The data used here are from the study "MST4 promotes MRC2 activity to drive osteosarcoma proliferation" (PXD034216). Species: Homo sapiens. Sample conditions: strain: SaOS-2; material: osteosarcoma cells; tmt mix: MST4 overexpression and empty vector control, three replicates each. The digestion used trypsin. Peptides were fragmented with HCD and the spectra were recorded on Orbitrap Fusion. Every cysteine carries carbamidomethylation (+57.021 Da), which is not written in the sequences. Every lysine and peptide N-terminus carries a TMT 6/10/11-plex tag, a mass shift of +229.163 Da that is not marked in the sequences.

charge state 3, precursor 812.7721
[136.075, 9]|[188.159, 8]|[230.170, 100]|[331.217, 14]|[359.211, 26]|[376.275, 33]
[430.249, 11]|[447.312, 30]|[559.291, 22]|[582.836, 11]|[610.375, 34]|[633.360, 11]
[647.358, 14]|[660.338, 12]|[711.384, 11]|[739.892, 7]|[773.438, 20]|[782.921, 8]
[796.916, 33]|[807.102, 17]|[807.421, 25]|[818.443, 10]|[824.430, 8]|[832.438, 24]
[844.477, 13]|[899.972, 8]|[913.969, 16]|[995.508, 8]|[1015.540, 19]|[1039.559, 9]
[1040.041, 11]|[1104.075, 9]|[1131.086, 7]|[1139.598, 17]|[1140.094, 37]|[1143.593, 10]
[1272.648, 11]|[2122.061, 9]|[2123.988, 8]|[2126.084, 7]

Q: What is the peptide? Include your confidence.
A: EAETFKEQGNAYYAK, 99%

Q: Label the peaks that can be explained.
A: 136.075 immonium Y; 230.170 intact tag; 331.217 a(1); 359.211 b(1); 376.275 y(1); 430.249 b(2); 447.312 y(2); 559.291 b(3); 582.836 b(6)^2; 610.375 y(3); 647.358 b(7)^2; 660.338 b(4); 711.384 b(8)^2; 739.892 b(9)^2; 773.438 y(4); 796.916 b(10)^2; 807.102 p-NH3^3; 832.438 b(11)^2; 844.477 y(5); 913.969 b(12)^2; 995.508 b(13)^2; 1015.540 y(7); 1039.559 y(14)^2; 1143.593 y(8); 1272.648 y(9)

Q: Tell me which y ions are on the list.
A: y1, y2, y3, y4, y5, y7, y8, y9 and y14.

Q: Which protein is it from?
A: DnaJ homolog subfamily C member 7 (DNAJC7, Q99615), residues 27 to 41.